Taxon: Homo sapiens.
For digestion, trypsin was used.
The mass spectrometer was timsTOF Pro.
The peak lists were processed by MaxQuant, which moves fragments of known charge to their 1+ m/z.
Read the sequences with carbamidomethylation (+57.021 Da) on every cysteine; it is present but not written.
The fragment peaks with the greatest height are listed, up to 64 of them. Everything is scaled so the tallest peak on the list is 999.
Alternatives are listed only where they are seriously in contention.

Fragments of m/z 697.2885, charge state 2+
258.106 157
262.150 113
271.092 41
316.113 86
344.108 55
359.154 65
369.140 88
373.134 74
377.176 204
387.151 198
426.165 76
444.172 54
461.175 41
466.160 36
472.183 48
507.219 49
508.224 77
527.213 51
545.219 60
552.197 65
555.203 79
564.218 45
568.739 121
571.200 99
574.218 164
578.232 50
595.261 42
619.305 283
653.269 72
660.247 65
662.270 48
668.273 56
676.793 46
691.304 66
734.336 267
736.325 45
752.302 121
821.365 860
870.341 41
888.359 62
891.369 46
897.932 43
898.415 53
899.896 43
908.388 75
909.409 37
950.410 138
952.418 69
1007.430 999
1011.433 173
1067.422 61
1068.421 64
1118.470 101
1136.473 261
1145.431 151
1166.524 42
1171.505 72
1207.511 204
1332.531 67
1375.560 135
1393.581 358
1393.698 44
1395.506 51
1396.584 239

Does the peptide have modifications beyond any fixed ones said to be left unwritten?
Yes. On the peptide: deamidation on N11.

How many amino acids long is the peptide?
The peptide has 13 residues.

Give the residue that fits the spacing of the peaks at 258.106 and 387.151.
With a residue mass of 129.043, glutamate (E) matches the gap of 129.045.

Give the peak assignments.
{"262.15": "y2", "377.18": "y3", "619.31": "y5", "734.34": "y6", "821.37": "y7", "950.41": "y8", "1007.43": "y9", "1136.47": "y10", "568.74": "y10^2+", "1207.51": "y11", "258.11": "b3", "387.15": "b4", "444.17": "b5", "660.25": "b7", "888.36": "b9", "359.15": "y6-NH3^2+", "1118.47": "y10-H2O", "369.14": "b4-H2O", "426.17": "b5-H2O", "555.20": "b6-H2O", "870.34": "b9-H2O", "1393.58": "precursor", "316.11": "DAE internal", "373.13": "DAEG internal"}

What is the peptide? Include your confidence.
ADAEGESDLEN[Deamidated]SR (prob. 98%)

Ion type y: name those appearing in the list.
y2, y3, y5, y6, y7, y8, y9, y10 and y11.

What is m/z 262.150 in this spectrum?
m/z 262.150 is identified as y2, representing the last 2 residues (SR), charge 1+.

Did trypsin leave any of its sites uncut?
The peptide contains none.